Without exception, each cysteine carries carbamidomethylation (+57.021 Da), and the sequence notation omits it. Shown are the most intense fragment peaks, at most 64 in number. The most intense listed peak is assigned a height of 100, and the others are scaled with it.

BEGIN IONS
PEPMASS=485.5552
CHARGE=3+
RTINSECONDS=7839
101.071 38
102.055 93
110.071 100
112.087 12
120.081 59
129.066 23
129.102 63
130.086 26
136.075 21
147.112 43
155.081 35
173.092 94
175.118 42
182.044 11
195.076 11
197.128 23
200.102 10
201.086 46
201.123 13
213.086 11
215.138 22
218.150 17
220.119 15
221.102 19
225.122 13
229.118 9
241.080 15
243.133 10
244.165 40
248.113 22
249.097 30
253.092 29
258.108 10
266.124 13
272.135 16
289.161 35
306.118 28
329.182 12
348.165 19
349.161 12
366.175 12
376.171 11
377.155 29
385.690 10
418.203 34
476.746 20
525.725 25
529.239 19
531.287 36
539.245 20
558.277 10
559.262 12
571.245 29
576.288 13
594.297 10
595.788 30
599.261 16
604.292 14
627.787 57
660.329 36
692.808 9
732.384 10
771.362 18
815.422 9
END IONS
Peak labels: 147.11 = y1 | 218.15 = y2 | 604.29 = y5 | 732.38 = y6 | 571.25 = y9++ | 627.79 = y10++ | 201.09 = b2 | 129.10 = y1-H2O | 130.09 = y1-NH3 | 201.12 = y2-NH3 | 329.18 = y3-NH3 | 815.42 = y7-CH4SO | 539.25 = y9-CH4SO++ | 595.79 = y10-CH4SO++ | 173.09 = a2 | 101.07 = Q immonium | 102.06 = E immonium
Candidates, best first:
- AEIDM(ox)M(ox)KEEQAK, probability 0.99
Modified residues: oxidation on M5 and oxidation on M6
Elemental formula: C58H99N15O24S2
Precursor error: +0.6 ppm
Cleavages seen: 6 of 11
Stretches of unproven order: A1-E2, D4-M6, E8-Q10
Likely also present: QHGALSAQELENR (3+), giving 175.12 = y1 | 266.12 = b2 | 289.16 = y2 | 418.20 = y3 | 531.29 = y4 | 594.30 = b6 | 660.33 = y5

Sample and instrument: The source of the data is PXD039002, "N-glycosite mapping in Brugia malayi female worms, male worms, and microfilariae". Sample organism: Brugia malayi. The sample: material: whole worms; time: adult male; treatment: PNGase F deglycosylation in 18O water; extract: total tryptic peptides (no enrichment). Digestion enzyme: trypsin. These spectra were measured on Q Exactive.